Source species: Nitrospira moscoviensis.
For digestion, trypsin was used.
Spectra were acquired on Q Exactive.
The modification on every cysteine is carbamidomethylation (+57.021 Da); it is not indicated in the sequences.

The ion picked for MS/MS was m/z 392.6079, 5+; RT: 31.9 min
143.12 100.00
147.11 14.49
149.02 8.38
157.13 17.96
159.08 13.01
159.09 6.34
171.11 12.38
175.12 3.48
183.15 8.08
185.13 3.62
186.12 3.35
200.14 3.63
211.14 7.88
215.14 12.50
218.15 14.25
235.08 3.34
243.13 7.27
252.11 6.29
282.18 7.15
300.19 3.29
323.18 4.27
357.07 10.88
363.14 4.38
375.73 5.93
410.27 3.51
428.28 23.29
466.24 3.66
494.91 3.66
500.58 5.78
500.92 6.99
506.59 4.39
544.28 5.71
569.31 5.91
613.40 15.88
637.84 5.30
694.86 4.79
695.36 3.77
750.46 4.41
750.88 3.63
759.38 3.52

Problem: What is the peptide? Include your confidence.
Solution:
1. GISAIENHSNWHGKPLAK (prob. 99%)

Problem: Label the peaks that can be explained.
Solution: a2 = 143.12, y1 = 147.11, int. AI-CO = 157.13, int. SA = 159.08, imm(W) = 159.09, b2 = 171.11, int. PL-CO = 183.15, int. AI = 185.13, int. GK = 186.12, y2-H2O = 200.14, int. PL = 211.14, int. IE-CO = 215.14, y2 = 218.15, int. IE = 243.13, int. NH = 252.11, int. PLA = 282.18, int. HGK = 323.18, y7^2 = 375.73, y4-H2O = 410.27, y4 = 428.28, y13^3 = 506.59, y14^3 = 544.28, y10^2 = 569.31, y6 = 613.40, y11^2 = 637.84, y12^2 = 694.86, y7 = 750.46, y13-NH3^2 = 750.88, y13^2 = 759.38

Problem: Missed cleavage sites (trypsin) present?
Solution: Missed cleavages: none.